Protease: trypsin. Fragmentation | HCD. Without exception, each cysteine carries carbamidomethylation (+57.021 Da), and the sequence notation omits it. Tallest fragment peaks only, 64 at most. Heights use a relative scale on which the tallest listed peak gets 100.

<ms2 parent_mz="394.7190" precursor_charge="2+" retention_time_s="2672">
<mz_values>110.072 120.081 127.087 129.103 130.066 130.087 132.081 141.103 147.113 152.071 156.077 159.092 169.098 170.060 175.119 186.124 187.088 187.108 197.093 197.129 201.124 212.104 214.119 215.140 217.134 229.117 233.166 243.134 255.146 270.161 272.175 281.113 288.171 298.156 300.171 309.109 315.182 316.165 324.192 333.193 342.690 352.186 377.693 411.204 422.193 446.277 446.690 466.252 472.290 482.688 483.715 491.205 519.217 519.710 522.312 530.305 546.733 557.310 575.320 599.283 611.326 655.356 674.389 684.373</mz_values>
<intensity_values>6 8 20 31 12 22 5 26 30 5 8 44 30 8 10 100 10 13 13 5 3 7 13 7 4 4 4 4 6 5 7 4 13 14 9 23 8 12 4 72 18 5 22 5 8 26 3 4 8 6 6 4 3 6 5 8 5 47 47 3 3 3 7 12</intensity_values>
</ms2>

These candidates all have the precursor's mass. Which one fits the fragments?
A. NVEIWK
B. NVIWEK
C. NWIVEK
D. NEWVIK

(A)

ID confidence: very strong
Peak identities: a2 at 186.124, y2 at 333.193, y4 at 575.320, y4-H2O at 557.310, imm. W at 159.092, y1-H2O at 129.103, y1 at 147.113, y3 at 446.277, y1-NH3 at 130.087, b2 at 214.119, b2-NH3 at 197.093, y2-NH3 at 316.165, internal IW at 300.171, y2-H2O at 315.182, internal IW-CO at 272.175, y5 at 674.389, internal EI-CO at 215.140, internal EI at 243.134, internal VE at 229.117, internal VE-CO at 201.124